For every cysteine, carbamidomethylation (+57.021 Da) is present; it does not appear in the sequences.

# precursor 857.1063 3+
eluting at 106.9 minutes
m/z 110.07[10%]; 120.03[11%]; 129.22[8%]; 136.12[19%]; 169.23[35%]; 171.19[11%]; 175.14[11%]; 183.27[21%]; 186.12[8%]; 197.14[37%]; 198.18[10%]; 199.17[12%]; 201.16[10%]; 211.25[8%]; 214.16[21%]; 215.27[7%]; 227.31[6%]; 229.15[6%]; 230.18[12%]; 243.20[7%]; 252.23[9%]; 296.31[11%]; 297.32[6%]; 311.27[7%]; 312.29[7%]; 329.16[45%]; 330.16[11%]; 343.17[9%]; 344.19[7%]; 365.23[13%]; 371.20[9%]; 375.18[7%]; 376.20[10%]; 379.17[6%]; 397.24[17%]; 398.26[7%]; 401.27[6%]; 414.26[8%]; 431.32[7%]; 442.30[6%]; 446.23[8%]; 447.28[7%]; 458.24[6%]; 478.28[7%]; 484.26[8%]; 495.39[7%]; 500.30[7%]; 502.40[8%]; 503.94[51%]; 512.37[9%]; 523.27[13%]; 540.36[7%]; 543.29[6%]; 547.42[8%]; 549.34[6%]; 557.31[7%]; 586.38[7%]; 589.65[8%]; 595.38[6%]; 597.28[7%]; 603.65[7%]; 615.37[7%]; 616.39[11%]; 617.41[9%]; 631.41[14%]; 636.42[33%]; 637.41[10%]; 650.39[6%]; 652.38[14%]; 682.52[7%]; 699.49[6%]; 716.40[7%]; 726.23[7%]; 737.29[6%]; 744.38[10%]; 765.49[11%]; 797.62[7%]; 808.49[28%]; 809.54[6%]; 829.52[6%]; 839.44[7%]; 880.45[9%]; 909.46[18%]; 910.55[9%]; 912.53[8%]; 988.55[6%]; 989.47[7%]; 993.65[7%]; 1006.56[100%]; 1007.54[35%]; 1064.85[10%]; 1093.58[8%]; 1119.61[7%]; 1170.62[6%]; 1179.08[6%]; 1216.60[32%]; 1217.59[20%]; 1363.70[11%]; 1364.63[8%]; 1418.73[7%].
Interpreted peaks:
y1+: 175.14
y3+: 376.20
y4+: 523.27
y5+: 636.42
y7+: 808.49
y8+: 909.46
y9+: 1006.56
y9++: 503.94
y10+: 1119.61
y11+: 1216.60
y12+: 1363.70
y12++: 682.52
y19++: 1064.85
b2+: 214.16
b3+: 329.16
b4+: 442.30
b5+: 557.31
b7++: 365.23
b10+: 1093.58
b10++: 547.42
y9-H2O+: 988.55
y9-NH3+: 989.47
b2-NH3+: 197.14
a2+: 186.12
a4+: 414.26
immonium H: 110.07
immonium F: 120.03
y5+ 13C: 637.41
y7+ 13C: 809.54
y8+ 13C: 910.55
y9+ 13C: 1007.54
y11+ 13C: 1217.59
y12+ 13C: 1364.63
Potential peptides:
* VNDLDTALNHIFPLPTGDIFSNR, 99%
Molecular formula: C115H177N31O36; Error: -0.1 ppm; Backbone bonds with an ion: 16 of 22; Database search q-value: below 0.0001; Neutral mass: 2568.297 Da

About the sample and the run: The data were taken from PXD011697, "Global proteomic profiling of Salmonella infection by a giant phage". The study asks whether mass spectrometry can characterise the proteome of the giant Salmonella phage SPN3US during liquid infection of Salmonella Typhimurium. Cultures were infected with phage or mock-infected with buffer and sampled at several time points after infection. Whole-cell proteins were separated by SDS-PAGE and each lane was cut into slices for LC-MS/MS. Experimental condition: organism: Salmonella enterica serovar Typhimurium; material: cells; medium: M9CA medium with glucose. Digestion was done with trypsin. Data were collected on Orbitrap Fusion Lumos. Fragment tolerance: 0.5 m/z.